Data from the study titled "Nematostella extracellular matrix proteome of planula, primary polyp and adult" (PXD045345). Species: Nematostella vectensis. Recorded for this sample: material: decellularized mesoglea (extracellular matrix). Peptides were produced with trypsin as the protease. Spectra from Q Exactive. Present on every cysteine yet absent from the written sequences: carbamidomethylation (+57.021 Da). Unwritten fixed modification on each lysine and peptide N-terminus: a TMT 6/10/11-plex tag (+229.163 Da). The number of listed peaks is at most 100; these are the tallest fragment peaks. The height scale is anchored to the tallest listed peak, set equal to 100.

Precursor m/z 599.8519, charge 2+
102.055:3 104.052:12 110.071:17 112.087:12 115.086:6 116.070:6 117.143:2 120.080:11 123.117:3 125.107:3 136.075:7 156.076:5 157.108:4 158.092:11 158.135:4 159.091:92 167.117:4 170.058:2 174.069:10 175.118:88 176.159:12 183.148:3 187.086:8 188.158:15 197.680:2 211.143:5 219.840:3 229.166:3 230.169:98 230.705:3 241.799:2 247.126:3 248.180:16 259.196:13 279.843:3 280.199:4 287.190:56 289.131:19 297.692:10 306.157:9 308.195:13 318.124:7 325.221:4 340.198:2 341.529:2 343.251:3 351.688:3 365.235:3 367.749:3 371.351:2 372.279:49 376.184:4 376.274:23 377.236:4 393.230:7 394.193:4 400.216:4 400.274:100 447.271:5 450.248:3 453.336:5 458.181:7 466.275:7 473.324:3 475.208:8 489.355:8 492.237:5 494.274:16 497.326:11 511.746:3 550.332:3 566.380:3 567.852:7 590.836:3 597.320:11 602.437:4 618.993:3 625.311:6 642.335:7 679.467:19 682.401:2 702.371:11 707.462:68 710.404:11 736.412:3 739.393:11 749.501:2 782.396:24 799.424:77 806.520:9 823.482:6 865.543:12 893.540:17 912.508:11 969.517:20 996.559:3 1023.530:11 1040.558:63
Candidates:
1) GLPPLWMR	secure, 98%
PTMs: only the fixed ones
Theoretical neutral mass: 1197.6895 Da
Error: -0.2 ppm
Protein: Phosphate carrier protein, mitochondrial (NEMVEDRAFT_v1g194342, A7SWV8)
Species: Nematostella vectensis
Order not shown by the fragments: P4-L5
Explained peaks:
400.274 b2+
230.169 whole tag
159.091 imm(W)
175.118 y1+
799.424 y6+
707.462 b5+
287.190 b1+
372.279 a2+
782.396 y6-NH3+
679.467 a5+
289.131 y2-NH3+
893.540 b6+
494.274 PPLW internal
308.195 LPP internal
259.196 a1+
865.543 a6+
104.052 imm(M)
112.087 imm(R-NH3)
702.371 y5+
912.508 y7+
158.092 y1-NH3+
497.326 b3+
306.157 y2+
475.208 y3-NH3+
318.124 WM internal
625.311 PPLWM internal
492.237 y3+
211.143 LP internal
157.108 y1-H2O+
400.216 y6++
183.148 LP-CO internal
351.688 y5++